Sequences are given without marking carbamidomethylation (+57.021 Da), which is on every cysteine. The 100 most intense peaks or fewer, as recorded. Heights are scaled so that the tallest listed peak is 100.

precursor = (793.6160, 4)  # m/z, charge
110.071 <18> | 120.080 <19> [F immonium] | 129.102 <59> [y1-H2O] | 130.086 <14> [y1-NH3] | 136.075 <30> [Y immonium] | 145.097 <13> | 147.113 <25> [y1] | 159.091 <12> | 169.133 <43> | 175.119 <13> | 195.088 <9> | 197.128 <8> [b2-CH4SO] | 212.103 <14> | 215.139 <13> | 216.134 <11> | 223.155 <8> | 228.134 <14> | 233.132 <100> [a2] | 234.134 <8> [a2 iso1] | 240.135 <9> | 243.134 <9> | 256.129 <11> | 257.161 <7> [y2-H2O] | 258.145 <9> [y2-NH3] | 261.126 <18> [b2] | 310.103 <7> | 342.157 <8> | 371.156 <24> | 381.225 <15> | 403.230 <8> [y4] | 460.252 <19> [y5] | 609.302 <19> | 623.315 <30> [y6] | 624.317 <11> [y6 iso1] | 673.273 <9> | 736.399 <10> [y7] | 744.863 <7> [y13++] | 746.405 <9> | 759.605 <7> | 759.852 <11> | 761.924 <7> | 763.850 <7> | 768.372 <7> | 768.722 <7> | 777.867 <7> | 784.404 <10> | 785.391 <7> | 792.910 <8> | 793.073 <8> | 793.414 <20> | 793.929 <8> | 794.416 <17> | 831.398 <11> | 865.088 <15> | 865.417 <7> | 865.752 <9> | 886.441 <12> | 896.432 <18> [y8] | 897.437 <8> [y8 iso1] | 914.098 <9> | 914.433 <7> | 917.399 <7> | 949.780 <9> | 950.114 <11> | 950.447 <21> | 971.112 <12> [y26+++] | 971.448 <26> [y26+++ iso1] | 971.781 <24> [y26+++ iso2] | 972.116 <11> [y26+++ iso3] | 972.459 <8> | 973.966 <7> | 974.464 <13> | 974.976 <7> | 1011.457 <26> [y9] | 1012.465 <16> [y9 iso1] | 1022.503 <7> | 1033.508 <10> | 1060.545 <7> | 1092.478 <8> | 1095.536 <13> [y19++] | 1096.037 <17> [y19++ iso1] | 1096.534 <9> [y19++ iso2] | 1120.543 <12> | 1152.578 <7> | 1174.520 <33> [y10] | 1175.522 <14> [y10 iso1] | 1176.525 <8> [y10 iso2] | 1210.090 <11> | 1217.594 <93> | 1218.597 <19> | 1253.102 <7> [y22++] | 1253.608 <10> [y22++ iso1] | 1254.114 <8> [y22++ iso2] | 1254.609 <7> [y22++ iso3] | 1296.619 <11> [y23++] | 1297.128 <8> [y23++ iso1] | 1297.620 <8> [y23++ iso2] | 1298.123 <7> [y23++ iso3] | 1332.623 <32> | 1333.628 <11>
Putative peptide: M[Oxidation]IGDM[Oxidation]SSDIFSRPVDVSKYDCIYGGAQK [very strong, 99%]
Mods: oxidation on M1 and oxidation on M5; Chemical formula: C135H211N35O47S3; Calculated mass: 3170.4359 Da; Mass error: -0.3 ppm; Explained intensity: 46%; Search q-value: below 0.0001; Protein match: Phosphoserine aminotransferase (serC, A0A2D3L5L3); Residues: 163-190; Protein's organism: Prevotella intermedia

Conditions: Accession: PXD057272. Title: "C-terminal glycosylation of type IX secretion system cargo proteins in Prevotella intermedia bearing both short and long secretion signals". Sample organism: Prevotella intermedia ATCC 25611 = DSM 20706. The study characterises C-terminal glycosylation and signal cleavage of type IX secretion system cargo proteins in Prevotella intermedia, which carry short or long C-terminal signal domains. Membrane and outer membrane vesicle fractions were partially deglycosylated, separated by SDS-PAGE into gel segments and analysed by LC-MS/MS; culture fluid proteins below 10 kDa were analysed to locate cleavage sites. Conditions of this sample: strain: ATCC 25611; medium: brain-heart infusion and tryptic soy broth with hemin, vitamin K and cysteine; time: 24 h growth. Protein cleavage by trypsin. Instrument of acquisition: Orbitrap Fusion Lumos.